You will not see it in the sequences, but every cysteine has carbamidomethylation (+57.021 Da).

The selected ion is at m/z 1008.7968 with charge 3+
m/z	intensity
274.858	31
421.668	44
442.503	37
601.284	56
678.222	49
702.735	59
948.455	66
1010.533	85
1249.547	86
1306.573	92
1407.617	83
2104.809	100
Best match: SKPNTTDEKDITGETTGGEDGSNDDIVTK (60%)
Measured neutral mass: 3023.369 Da
Matched peaks:
948.455,y9+
1249.547,y12+
1306.573,y13+
1407.617,y14+

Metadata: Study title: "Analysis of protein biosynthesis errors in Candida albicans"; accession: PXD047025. The biological material was derived from Candida albicans. Experimental condition: strain: T0; genotype: wild type; material: cells; medium: YPD; time: exponential phase (OD 1.0-1.5). Digest: trypsin. MS used: Q Exactive.